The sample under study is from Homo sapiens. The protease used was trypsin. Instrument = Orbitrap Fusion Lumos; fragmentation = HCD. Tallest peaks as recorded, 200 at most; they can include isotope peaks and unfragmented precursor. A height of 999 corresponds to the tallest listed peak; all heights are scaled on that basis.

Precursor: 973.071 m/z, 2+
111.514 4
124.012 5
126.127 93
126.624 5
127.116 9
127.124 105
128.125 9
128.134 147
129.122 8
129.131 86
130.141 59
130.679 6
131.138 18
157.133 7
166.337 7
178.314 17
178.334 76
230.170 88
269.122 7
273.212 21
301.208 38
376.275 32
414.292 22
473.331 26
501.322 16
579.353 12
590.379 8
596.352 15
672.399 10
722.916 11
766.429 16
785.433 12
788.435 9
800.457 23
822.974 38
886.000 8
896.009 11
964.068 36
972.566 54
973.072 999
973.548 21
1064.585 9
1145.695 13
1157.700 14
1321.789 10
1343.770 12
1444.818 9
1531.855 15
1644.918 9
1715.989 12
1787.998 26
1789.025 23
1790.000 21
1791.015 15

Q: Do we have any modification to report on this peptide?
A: Yes, record a TMT 6/10/11-plex tag on the N-terminus, a TMT 6/10/11-plex tag on K7 and a TMT 6/10/11-plex tag on K12.

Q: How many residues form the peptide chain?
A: 12 residues long.

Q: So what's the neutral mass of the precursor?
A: 1944.127 Da, which is the difference m/z − 1.00728 multiplied by 2.

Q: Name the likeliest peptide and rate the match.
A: [TMT6plex]-ALSTGEK[TMT6plex]GFGYK[TMT6plex]
Est. probability: 0.99

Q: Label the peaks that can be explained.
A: 126.13 = reporter | 127.12 = reporter | 128.13 = reporter | 128.13 = reporter | 129.13 = reporter | 130.14 = reporter | 131.14 = reporter | 230.17 = cleaved tag | 273.21 = a1 | 301.21 = b1 | 376.28 = y1 | 414.29 = b2 | 473.33 = a3 | 501.32 = b3 | 579.35 = y6^2 | 596.35 = y3 | 672.40 = y8^2 | 722.92 = y9^2 | 766.43 = y10^2 | 785.43 = b11^2 | 788.44 = b6 | 800.46 = y5 | 822.97 = y11^2 | 964.07 = p-H2O^2 | 973.07 = p^2 | 1145.70 = b7 | 1157.70 = y6 | 1343.77 = y8 | 1444.82 = y9 | 1531.86 = y10 | 1644.92 = y11

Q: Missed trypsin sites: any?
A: Missed cleavages: 1; C-terminal to K7.

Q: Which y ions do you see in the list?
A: y1, y3, y5, y6, y8, y9, y10 and y11.